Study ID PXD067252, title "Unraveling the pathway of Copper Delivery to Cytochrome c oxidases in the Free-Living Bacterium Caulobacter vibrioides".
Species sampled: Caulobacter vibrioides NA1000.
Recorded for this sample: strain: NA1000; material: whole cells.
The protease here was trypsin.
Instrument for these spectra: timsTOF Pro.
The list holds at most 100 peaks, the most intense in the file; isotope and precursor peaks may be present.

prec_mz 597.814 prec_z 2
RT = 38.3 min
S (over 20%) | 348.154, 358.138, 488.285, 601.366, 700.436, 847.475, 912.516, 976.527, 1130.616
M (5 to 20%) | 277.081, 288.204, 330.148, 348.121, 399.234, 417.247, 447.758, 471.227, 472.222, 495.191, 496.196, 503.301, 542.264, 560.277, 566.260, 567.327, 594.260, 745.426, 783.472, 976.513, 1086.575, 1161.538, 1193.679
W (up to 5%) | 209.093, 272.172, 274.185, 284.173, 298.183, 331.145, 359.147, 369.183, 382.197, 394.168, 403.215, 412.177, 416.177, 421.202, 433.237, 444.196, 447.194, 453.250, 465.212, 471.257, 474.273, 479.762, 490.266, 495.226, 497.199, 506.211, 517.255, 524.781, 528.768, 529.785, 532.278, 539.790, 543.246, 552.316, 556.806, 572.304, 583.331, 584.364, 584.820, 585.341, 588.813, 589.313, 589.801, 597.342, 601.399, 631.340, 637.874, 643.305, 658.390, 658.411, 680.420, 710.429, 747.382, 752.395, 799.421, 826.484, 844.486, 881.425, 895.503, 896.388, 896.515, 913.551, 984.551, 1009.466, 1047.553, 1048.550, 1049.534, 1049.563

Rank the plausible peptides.
FAEM(ox)VLAELR (prob. 0.99)

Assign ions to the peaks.
288.204 y2, 417.247 y3, 488.285 y4, 601.366 y5, 700.436 y6, 847.475 y7, 976.513 y8, 1047.553 y9, 348.154 b3, 495.191 b4, 594.260 b5, 399.234 y3-H2O, 471.257 y4-NH3, 783.472 y7-CH4SO, 912.516 y8-CH4SO, 330.148 b3-H2O, 588.813 parent-H2O++, 348.121 internal AEM(ox), 447.194 internal AEM(ox)V, 496.196 b4 iso1, 497.199 b4 iso2, 589.313 parent-H2O++ iso1, 1048.550 y9 iso1

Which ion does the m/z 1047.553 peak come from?
The peak at m/z 1047.553 is the ion y9, which here means the last 9 residues (AEMVLAELR), charge 1+.